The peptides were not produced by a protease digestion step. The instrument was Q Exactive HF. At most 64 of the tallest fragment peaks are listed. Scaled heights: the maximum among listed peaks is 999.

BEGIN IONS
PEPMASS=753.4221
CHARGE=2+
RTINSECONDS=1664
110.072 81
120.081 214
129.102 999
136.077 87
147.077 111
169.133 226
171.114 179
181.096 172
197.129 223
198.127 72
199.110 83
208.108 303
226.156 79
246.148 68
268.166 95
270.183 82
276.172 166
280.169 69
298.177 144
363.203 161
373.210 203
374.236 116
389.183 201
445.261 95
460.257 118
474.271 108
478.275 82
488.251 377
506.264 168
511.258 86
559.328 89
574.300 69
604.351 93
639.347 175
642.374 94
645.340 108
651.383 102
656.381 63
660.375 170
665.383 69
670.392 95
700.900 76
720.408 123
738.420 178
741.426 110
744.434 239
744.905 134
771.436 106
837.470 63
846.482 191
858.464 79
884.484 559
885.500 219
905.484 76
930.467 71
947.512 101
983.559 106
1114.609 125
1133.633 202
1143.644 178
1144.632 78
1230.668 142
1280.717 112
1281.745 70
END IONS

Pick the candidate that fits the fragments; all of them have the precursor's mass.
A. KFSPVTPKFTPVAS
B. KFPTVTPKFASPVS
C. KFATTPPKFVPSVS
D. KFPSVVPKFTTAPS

Choice A (KFSPVTPKFTPVAS). Matched b and y fragment ions: 14 for A, 7 for B, 4 for C and 8 for D.

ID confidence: 99%
Labelled peaks:
| m/z | ion |
|---|---|
| 373.210 | y(4) |
| 846.482 | y(8) |
| 947.512 | y(9) |
| 474.271 | y(9)++ |
| 1143.644 | y(11) |
| 276.172 | b(2) |
| 363.203 | b(3) |
| 460.257 | b(4) |
| 559.328 | b(5) |
| 660.375 | b(6) |
| 1133.633 | b(10) |
| 1230.668 | b(11) |
| 665.383 | b(12)++ |
| 700.900 | b(13)++ |
| 642.374 | b(6)-H2O |
| 656.381 | b(12)-H2O++ |
| 744.905 | precursor-NH3++ |
| 268.166 | int PVA |
| 280.169 | int PVT-H2O |
| 298.177 | int PVT |
| 670.392 | int PVTPKF |
| 120.081 | immonium F |